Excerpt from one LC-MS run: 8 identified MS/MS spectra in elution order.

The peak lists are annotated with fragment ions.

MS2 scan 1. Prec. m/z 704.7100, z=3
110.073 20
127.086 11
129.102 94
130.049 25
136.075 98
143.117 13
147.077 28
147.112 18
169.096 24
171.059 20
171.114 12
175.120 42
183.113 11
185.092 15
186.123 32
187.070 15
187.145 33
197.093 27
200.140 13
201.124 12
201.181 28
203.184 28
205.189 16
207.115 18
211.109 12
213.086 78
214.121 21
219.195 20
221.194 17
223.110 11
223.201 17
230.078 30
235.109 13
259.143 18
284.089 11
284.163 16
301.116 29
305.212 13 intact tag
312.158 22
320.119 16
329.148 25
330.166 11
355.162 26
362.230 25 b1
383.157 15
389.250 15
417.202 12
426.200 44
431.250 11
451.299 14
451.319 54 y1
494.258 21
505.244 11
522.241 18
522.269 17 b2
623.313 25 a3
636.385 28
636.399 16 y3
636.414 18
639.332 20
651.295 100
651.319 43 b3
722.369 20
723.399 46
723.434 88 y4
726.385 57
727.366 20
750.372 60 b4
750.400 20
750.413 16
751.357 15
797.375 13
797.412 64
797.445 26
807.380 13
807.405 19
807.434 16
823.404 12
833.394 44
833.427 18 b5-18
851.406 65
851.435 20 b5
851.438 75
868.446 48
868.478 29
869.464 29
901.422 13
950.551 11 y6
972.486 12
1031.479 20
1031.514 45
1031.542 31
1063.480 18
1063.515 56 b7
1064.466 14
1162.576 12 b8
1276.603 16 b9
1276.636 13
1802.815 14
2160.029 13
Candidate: (itraq8)-GC(cam)EVTPDVNISGQK(itraq8)
Reliability: very strong
Theoretical neutral mass: 2111.1142 Da

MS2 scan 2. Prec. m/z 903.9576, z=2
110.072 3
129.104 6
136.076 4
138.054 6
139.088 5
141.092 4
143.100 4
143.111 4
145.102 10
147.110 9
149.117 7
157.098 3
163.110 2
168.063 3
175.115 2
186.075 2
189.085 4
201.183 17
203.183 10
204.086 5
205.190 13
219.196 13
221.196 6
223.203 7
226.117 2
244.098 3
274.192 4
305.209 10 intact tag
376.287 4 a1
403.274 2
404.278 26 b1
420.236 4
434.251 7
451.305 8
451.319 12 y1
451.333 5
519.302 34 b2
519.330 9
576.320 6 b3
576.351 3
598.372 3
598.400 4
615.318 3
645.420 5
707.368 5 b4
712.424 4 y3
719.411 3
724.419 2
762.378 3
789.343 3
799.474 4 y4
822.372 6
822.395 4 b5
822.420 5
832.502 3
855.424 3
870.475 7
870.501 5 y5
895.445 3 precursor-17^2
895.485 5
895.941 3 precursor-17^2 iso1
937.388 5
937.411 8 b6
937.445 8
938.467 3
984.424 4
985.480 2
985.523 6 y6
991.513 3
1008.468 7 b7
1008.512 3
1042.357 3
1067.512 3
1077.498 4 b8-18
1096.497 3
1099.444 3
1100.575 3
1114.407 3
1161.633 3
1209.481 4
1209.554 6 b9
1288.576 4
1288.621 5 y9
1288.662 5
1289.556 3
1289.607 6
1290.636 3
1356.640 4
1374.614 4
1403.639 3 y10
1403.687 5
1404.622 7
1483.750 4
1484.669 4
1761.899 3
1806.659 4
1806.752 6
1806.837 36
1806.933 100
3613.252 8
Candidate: (itraq8)-VDGMDDASNFK(itraq8)
Reliability: very strong
Theoretical neutral mass: 1805.9079 Da

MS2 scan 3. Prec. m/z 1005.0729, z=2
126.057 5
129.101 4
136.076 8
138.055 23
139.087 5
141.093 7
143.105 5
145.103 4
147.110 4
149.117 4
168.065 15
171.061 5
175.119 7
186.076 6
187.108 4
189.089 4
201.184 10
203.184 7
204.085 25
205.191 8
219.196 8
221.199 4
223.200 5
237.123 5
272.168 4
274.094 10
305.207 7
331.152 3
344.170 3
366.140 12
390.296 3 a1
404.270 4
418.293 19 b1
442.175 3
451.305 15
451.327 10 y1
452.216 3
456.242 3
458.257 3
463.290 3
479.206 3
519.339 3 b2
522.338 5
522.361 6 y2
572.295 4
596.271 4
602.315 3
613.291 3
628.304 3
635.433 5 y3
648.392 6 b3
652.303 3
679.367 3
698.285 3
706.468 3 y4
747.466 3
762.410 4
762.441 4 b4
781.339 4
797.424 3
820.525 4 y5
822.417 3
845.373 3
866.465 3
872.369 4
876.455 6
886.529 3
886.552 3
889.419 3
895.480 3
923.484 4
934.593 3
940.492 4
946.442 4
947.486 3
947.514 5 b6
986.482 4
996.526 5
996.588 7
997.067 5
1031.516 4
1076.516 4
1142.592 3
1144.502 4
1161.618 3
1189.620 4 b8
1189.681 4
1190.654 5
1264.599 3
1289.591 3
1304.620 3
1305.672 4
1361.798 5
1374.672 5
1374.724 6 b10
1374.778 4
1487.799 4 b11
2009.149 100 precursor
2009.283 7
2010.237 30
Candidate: (itraq8)-LTENNAELNALAK(itraq8)
Reliability: strong
Theoretical neutral mass: 2008.1414 Da

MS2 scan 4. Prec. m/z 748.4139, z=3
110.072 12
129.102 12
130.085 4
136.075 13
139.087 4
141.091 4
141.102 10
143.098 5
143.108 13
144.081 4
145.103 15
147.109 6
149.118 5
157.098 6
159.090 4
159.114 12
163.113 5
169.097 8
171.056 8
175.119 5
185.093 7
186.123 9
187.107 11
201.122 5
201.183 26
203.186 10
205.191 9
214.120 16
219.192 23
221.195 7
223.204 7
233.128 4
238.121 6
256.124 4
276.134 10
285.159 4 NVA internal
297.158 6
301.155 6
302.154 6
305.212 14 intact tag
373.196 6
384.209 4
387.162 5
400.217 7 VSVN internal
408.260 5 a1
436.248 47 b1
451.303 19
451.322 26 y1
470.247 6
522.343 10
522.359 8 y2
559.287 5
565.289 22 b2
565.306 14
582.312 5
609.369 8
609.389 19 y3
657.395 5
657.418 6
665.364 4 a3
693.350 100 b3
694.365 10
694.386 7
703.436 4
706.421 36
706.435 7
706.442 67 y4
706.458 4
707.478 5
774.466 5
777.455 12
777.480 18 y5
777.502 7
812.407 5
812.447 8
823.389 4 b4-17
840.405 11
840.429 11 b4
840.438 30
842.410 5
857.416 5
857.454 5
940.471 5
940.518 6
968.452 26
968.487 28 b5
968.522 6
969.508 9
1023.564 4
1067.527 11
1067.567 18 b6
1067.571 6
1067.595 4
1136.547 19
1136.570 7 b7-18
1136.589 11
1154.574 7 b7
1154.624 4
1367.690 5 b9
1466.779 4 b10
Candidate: (itraq8)-MEQFQVSVNVAPSAK(itraq8)
Reliability: very strong
Theoretical neutral mass: 2242.2241 Da

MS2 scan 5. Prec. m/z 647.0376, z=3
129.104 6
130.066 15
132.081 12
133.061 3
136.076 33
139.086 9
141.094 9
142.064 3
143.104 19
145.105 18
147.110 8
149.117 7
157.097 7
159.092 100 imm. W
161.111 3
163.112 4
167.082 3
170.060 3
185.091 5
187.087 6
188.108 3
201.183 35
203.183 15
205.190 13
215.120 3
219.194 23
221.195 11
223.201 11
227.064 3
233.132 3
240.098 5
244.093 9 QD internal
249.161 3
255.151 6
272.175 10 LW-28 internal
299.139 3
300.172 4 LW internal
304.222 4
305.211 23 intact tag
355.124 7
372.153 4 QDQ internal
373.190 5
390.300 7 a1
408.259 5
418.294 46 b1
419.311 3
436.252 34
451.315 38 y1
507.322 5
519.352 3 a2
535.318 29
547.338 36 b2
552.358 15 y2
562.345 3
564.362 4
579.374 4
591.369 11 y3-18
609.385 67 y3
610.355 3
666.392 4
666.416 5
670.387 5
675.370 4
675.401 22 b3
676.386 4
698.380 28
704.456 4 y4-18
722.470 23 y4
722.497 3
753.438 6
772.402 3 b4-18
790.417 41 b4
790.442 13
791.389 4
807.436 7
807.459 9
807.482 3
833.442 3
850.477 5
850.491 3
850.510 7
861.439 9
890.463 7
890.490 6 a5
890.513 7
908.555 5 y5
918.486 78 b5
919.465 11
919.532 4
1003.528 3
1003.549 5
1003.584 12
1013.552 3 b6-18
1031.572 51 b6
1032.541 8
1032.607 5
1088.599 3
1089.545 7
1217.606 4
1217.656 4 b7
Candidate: (itraq8)-LEQDQLWIGTK(itraq8)
Reliability: very strong
Theoretical neutral mass: 1938.1036 Da

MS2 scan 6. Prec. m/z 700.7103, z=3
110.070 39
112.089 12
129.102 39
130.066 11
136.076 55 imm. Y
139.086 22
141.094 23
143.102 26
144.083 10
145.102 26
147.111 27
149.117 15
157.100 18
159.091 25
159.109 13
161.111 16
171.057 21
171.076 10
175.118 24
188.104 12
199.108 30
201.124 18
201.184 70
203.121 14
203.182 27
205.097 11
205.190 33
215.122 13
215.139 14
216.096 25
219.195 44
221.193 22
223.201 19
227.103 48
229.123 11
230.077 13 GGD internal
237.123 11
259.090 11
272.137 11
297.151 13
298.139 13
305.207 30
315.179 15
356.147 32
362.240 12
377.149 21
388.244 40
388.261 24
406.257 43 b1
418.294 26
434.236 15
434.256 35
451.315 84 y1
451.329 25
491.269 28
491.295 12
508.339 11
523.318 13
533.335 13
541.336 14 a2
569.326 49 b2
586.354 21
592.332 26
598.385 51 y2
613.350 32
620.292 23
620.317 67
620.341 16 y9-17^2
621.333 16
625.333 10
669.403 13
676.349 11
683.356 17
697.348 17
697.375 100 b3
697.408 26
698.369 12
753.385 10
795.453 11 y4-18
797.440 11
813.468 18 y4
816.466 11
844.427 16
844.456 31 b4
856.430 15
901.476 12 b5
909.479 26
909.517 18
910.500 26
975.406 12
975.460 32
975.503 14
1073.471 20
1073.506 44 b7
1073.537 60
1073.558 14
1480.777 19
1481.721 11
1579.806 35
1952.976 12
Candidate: (itraq8)-TYQFGGDLTNTFK(itraq8)
Reliability: very strong
Theoretical neutral mass: 2099.1149 Da

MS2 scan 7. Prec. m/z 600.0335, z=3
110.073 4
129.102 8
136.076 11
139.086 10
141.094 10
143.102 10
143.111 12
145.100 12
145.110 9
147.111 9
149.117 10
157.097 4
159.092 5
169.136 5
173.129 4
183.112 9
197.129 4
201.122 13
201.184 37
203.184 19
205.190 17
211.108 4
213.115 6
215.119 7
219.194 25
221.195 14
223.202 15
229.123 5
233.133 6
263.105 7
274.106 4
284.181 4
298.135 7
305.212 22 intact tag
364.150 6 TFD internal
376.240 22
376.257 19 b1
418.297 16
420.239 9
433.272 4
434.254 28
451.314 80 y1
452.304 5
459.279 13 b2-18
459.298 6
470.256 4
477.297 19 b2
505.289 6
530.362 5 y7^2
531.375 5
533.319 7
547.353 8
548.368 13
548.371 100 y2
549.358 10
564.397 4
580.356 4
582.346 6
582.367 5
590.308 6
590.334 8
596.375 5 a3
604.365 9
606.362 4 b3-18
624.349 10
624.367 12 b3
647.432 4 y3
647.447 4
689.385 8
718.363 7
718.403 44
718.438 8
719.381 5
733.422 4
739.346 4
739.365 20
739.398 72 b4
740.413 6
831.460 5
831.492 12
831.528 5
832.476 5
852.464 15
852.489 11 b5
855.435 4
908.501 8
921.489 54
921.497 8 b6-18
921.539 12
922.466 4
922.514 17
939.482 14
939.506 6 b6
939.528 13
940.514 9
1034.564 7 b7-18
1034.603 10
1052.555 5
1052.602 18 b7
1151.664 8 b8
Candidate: (itraq8)-ATFDISLVVPK(itraq8)
Reliability: very strong
Theoretical neutral mass: 1797.0861 Da

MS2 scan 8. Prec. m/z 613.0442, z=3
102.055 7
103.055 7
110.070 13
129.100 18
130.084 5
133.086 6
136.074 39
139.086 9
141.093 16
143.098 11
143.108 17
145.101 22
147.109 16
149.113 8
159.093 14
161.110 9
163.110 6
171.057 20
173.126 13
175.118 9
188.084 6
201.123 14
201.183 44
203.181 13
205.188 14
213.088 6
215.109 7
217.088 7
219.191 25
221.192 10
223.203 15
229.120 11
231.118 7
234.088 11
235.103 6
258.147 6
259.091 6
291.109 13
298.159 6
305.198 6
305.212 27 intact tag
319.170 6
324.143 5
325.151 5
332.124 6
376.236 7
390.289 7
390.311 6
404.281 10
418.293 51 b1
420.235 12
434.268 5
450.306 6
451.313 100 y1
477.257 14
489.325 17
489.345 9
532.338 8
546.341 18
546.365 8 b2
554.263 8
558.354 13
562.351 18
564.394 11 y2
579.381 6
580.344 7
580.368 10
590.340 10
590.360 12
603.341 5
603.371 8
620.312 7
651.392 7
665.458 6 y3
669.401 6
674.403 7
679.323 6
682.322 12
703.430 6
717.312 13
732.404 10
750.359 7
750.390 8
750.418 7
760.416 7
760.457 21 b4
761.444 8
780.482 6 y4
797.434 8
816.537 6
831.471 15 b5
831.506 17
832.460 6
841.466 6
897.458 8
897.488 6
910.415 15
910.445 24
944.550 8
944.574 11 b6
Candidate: (itraq8)-LQVDALIDTIK(itraq8)
Reliability: very strong
Theoretical neutral mass: 1836.1182 Da

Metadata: Source species: Felis catus. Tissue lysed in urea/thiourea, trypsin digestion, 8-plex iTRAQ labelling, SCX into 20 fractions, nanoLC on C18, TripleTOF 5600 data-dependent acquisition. Recorded for this sample: time: 7 days post-infection. Proteins were proteolysed with trypsin. Analysis was carried out on TripleTOF 5600.